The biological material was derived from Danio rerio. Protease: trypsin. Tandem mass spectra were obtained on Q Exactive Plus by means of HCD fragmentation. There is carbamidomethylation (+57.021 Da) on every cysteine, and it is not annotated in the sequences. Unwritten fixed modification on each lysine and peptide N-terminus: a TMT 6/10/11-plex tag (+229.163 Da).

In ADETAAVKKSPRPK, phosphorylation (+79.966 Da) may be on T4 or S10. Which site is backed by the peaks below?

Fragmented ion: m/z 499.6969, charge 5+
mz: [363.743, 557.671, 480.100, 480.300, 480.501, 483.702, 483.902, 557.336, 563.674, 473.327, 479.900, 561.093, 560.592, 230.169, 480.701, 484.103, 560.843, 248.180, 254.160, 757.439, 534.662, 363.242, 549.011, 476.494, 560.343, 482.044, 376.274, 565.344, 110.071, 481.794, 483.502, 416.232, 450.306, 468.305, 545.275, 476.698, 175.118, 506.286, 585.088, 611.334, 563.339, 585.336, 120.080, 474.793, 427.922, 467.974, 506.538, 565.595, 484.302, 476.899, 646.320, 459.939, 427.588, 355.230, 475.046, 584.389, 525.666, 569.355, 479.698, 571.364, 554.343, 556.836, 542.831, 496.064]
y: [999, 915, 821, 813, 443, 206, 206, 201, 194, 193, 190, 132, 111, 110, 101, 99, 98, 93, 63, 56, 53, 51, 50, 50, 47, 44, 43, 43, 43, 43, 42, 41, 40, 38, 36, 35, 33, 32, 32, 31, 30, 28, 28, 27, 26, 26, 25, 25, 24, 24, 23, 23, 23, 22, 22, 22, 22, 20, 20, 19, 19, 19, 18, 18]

Checked against b9^3 at 534.662 and b4 at 646.320: S10 fits, no fit for T4. Result: site S10, ADETAAVKKS[+79.9663]PRPK.

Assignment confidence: firm
Identified fragments: 230.169 (whole tag); 355.230 (y4-17^2); 363.743 (y4^2); 376.274 (y1); 416.232 (b2); 473.327 (y2); 480.100 (precursor-98^5); 480.300 (precursor-98^5+i); 480.501 (precursor-98^5+2i); 480.701 (precursor-98^5+3i); 534.662 (b9^3); 545.275 (b3); 646.320 (b4)